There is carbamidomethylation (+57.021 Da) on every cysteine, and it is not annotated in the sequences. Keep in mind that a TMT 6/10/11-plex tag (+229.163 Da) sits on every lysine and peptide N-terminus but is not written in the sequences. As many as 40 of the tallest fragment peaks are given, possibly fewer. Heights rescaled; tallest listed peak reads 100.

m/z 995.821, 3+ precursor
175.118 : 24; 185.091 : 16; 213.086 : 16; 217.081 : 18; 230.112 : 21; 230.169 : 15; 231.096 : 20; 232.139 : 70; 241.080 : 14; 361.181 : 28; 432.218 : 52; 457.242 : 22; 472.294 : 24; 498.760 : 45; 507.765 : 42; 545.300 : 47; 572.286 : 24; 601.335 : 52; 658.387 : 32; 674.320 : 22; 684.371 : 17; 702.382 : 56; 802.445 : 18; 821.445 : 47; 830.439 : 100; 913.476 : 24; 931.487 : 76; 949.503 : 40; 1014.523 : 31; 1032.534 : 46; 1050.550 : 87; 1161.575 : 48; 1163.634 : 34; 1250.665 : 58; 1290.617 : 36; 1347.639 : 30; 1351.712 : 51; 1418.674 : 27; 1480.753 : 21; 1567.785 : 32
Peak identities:
y1 175.118
y2 232.139
y3 361.181
y4 432.218
y5 545.300
y6 658.387
y7 821.445
y8 949.503
y9 1050.550
y10 1163.634
y11 1250.665
y12 1351.712
y13 1480.753
y14 1567.785
b2 472.294
b3 601.335
b4 702.382
b5 830.439
b6 931.487
b7 1032.534
b8 1161.575
b9 1290.617
b10 1347.639
b11 1418.674
b4-H2O 684.371
b6-H2O 913.476
b7-H2O 1014.523
a5 802.445
int. ET-H2O 213.086
int. SE 217.081
int. TQ 230.112
int. ET 231.096
intact tag 230.169
Top hit: LEETQTTEEGASETSLTQYLLAEGR
Confidence: confident, 99%
Modifications: only the fixed ones | Elemental formula: C123[13C]4H206N31[15N]O50 | Calculated monoisotopic mass: 2984.4665 Da | Explained intensity: 87% | Cleavages seen: 23 of 24 | Stretches of unproven order: L1-E2

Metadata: Digestion enzyme: trypsin. Ion dissociation was performed by HCD.